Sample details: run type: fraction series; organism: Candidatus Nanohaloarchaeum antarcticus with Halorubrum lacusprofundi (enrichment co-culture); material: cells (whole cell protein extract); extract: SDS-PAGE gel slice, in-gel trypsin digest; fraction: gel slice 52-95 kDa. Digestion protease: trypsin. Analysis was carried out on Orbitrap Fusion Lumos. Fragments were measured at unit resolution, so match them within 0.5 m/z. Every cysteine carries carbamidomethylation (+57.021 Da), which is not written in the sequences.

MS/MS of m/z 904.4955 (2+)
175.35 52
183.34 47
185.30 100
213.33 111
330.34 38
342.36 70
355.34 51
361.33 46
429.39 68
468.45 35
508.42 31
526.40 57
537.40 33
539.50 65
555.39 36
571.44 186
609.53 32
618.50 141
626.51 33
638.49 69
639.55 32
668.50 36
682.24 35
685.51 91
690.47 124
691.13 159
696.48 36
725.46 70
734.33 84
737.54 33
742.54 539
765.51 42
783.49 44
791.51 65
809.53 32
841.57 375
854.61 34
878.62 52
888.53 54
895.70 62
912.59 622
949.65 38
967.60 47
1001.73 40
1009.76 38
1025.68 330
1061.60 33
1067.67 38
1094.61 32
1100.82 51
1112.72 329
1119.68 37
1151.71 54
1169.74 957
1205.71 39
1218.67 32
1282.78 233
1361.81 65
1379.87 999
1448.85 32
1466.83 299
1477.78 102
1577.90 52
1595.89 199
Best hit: VLESPLGSLAVGNPIADR (near certain)
Molecular formula: C79H134N22O26 | Precursor error: -4.2 ppm | Intensity explained: 81% | Bond coverage: 14 of 17 | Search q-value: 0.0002 | Precursor neutral mass: 1806.976 Da
Peak identities:
175.35 52 y1
183.34 47 none
185.30 100 a2
213.33 111 b2
330.34 38 none
342.36 70 b3
355.34 51 none
361.33 46 y3
429.39 68 b4
468.45 35 none
508.42 31 b5-H2O
526.40 57 b5
537.40 33 none
539.50 65 none
555.39 36 none
571.44 186 y5
609.53 32 none
618.50 141 none
626.51 33 none
638.49 69 none
639.55 32 none
668.50 36 none
682.24 35 none
685.51 91 y6
690.47 124 y14 2+
691.13 159 none
696.48 36 b7
725.46 70 y7-NH3
734.33 84 y15 2+
737.54 33 none
742.54 539 y7
765.51 42 b8-H2O
783.49 44 b8
791.51 65 none
809.53 32 none
841.57 375 y8
854.61 34 none
878.62 52 b9-H2O
888.53 54 none
895.70 62 none
912.59 622 y9
949.65 38 b10-H2O
967.60 47 b10
1001.73 40 none
1009.76 38 none
1025.68 330 y10
1061.60 33 none
1067.67 38 none
1094.61 32 y11-H2O
1100.82 51 none
1112.72 329 y11
1119.68 37 none
1151.71 54 y12-H2O
1169.74 957 y12
1205.71 39 none
1218.67 32 none
1282.78 233 y13
1361.81 65 y14-H2O
1379.87 999 y14
1448.85 32 y15-H2O
1466.83 299 y15
1477.78 102 none
1577.90 52 y16-H2O
1595.89 199 y16